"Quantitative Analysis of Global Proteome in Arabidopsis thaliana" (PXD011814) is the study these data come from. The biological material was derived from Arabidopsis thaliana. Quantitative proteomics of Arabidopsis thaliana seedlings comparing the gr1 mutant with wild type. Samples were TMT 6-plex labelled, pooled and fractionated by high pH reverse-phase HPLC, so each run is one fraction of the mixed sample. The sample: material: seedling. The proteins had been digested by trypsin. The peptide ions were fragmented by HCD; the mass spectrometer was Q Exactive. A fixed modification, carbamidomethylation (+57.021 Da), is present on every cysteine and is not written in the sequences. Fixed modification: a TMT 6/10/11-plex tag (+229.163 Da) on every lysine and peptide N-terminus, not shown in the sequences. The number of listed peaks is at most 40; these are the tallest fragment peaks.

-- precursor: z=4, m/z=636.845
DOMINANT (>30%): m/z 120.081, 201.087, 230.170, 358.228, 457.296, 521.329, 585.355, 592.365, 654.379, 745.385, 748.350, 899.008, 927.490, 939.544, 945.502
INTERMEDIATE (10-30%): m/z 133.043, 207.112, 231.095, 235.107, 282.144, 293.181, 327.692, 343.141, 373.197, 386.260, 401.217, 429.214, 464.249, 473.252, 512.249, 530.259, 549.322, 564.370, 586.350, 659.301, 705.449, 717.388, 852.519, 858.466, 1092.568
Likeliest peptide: QVQCISFIAYKPPSFTEA (confidence 0.90)
PTMs: only the fixed ones | Chemical formula: C112[13C]8H184N24[15N]2O32S | Monoisotopic mass: 2543.3500 Da | Intensity explained: 75% | Cleavages seen: 8 of 17 | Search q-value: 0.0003 | Order taken from the database: I8-K11, P12-A18
Annotated peaks: imm. F (120.081), imm. C(cam) (133.043), y2-H2O (201.087), SF-CO internal (207.112), cleaved tag (230.170), TE internal (231.095), SF internal (235.107), PPS internal (282.144), b1 (358.228), PPSF internal (429.214), b2 (457.296), YK internal (521.329), PPSFT internal (530.259), b3 (585.355), AYK internal (592.365), PPSFTE internal (659.301), IAYK internal (705.449), a4 (717.388), b4 (745.385), y7 (748.350), b5 (858.466), b11 2+ (899.008), b6-H2O (927.490), b6 (945.502), b7 (1092.568)